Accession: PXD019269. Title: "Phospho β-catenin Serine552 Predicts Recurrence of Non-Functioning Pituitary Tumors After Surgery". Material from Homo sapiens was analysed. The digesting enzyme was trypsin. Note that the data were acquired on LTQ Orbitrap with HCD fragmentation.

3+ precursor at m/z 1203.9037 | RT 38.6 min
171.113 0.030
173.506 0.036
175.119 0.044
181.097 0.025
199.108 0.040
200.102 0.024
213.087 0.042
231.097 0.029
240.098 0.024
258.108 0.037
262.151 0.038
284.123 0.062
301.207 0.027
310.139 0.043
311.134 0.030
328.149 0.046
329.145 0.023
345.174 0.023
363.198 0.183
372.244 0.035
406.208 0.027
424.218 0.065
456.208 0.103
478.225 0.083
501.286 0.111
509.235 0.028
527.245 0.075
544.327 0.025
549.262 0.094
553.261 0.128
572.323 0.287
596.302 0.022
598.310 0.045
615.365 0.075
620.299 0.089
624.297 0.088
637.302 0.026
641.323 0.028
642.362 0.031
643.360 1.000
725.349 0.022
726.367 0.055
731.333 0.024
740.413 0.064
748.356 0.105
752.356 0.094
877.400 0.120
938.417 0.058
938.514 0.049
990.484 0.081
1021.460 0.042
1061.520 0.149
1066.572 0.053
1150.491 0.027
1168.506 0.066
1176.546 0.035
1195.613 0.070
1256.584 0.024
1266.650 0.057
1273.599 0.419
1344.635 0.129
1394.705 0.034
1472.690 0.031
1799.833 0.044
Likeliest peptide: (tmt)-AAEAAPPTQEAQGETEPTEQAPDALEQAADTSR [0.99]
Mods: a TMT 6/10/11-plex tag on the N-terminus
Elemental formula: C146[13C]4H238N41[15N]O61
Calculated monoisotopic mass: 3608.6917 Da
Precursor mass error: -0.7 ppm
Share of listed intensity explained: 88%
Backbone bonds with an ion: 26 of 32
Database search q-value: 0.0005
Peak identities: 175.119 (y1); 262.151 (y2); 363.198 (y3); 478.225 (y4); 549.262 (y5); 620.299 (y6); 748.356 (y7); 877.400 (y8); 990.484 (y9); 1061.520 (y10); 1176.546 (y11); 1273.599 (y12); 637.302 (y12²⁺); 1344.635 (y13); 1472.690 (y14); 1799.833 (y17); 301.207 (b1); 372.244 (b2); 501.286 (b3); 572.323 (b4); 643.360 (b5); 740.413 (b6); 938.514 (b8); 1066.572 (b9); 1195.613 (b10); 1266.650 (b11); 1394.705 (b12); 731.333 (y7-NH3); 1256.584 (y12-NH3); 544.327 (a4); 615.365 (a5); 171.113 (internal-PT-CO); 181.097 (internal-PT-H2O); 199.108 (internal-PT); 200.102 (internal-AQ); 213.087 (internal-PD); 231.097 (internal-ET); 240.098 (internal-QE-H2O); 258.108 (internal-QE); 284.123 (internal-APD); 310.139 (internal-TEP-H2O); 311.134 (internal-QEA-H2O); 328.149 (internal-TEP); 329.145 (internal-QEA); 424.218 (internal-PPTQ); 456.208 (internal-PTQE); 527.245 (internal-PTQEA); 553.261 (internal-PPTQE); 624.297 (internal-PPTQEA)